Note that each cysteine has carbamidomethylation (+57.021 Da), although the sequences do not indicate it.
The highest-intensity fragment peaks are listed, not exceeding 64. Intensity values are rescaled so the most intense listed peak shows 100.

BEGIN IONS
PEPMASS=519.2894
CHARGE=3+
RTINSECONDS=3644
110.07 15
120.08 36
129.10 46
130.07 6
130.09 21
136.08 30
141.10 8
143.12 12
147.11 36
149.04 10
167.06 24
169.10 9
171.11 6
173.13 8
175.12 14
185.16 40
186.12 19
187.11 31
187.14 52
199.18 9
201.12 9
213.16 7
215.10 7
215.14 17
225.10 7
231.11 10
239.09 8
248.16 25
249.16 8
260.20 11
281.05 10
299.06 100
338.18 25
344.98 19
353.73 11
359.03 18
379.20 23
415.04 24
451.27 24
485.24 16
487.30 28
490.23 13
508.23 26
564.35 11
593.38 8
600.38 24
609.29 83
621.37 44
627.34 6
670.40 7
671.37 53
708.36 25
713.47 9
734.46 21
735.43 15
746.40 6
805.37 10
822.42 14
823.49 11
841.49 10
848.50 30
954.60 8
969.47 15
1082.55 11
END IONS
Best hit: ISHLLGLNVTEMTK
Reliability: confident, 99%
Modified residues: none
Theoretical neutral mass: 1554.8440 Da
Matched intensity: 37%
Precursor neutral mass: 1554.846 Da
Order not fixed by the main ion series: I1-S2, T10-E11
Ions assigned: 110.07: imm. H, 129.10: y(1)-H2O, 130.09: y(1)-NH3, 147.11: y(1), 173.13: a(2), 201.12: b(2), 248.16: y(2), 338.18: b(3), 379.20: y(3), 451.27: b(4), 490.23: y(4)-H2O, 564.35: b(5), 593.38: a(6), 609.29: y(5), 621.37: b(6), 708.36: y(6), 734.46: b(7), 805.37: y(7)-NH3, 848.50: b(8)

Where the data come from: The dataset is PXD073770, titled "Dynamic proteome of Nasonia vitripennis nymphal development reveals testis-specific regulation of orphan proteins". This sample is of Nasonia vitripennis origin. The sample was digested using trypsin. The instrument used was Q Exactive HF.